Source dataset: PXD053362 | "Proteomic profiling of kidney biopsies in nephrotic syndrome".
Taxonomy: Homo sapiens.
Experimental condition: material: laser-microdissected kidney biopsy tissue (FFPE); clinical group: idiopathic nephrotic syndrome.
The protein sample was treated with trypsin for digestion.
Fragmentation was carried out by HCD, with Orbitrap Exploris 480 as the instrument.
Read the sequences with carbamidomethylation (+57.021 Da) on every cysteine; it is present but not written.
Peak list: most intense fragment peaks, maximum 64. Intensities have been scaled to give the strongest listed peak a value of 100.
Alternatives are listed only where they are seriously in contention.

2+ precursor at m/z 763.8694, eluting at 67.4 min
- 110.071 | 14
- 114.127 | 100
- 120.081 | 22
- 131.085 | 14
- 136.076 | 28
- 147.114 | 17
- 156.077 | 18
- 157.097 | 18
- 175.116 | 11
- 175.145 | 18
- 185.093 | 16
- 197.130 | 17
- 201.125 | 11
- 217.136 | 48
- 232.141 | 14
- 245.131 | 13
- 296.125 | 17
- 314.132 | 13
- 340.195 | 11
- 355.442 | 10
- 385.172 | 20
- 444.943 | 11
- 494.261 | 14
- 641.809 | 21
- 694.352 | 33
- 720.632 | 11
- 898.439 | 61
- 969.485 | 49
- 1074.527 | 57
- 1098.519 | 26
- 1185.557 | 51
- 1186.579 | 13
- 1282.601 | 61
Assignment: MLPSEAGFAEYVGR [99%]
Formula: C68H103N17O21S | Monoisotopic mass: 1525.7235 Da | Error: +0.5 ppm | Matched intensity: 61% | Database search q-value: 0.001 | From protein: Thiosulfate sulfurtransferase (TST, Q16762) | Position in protein: 74-87 | Species: Homo sapiens | Precursor neutral mass: 1525.724 Da | Specificity: one end was not made by the enzyme | Order not shown by the fragments: M1-L2, G7-F8, A9-V12
Fragment assignments: 120.081 [F immonium], 136.076 [Y immonium], 157.097 [int VG], 175.116 [y1], 185.093 [int PS], 217.136 [a2], 232.141 [y2], 245.131 [b2], 296.125 [int PSE-H2O], 314.132 [int PSE], 385.172 [int PSEA], 641.809 [y12++], 694.352 [y6], 898.439 [y8], 969.485 [y9], 1098.519 [y10], 1185.557 [y11], 1282.601 [y12]